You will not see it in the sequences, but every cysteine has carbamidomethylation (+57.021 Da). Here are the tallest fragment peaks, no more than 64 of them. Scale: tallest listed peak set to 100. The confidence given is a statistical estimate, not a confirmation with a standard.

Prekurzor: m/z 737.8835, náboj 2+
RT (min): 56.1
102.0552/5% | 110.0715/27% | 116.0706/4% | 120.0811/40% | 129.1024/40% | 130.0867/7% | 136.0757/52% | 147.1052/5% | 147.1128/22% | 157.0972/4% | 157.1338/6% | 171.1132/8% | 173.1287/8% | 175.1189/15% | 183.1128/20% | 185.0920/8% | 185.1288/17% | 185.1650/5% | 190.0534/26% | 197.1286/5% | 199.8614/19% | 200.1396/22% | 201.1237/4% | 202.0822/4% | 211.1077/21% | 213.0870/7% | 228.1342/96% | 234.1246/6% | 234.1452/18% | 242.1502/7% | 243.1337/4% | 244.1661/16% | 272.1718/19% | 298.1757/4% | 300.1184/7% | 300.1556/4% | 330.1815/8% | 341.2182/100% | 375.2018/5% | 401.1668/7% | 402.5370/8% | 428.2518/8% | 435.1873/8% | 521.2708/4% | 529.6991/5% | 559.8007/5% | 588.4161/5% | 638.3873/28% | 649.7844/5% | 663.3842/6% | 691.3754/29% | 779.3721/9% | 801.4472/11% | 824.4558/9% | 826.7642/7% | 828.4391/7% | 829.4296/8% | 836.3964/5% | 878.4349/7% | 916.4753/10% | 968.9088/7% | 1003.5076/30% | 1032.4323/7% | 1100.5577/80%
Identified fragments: 147.11 is y1, 244.17 is y2, 341.22 is y3, 428.25 is y4, 638.39 is y6, 801.45 is y7, 916.48 is y8, 1003.51 is y9, 1100.56 is y10, 228.13 is b2, 375.20 is b3, 129.10 is y1-H2O, 130.09 is y1-NH3, 211.11 is b2-NH3, 200.14 is a2, 157.10 is internal-PS-CO, 173.13 is internal-LS-CO, 183.11 is internal-LS-H2O, 185.09 is internal-PS, 201.12 is internal-LS, 298.18 is internal-PLS, 300.12 is internal-PSD, 120.08 is F immonium, 136.08 is Y immonium
ID: LNFPSDYPLSPPK 99%
Modified residues: none | Elemental formula: C70H103N15O20 | Matched intensity: 64% | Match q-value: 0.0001 | Protein match: Ubiquitin-conjugating enzyme E2 G2 (G4LWV8) | Position in protein: 58-70 | Precursor neutral mass: 1473.752 Da | Residues the ladder does not order: L1-N2, P8-L9

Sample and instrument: The sample analysed here came from Schistosoma mansoni. The sample: material: esophageal fragment; time: adult, 45 days after mouse infection. Protein cleavage by trypsin.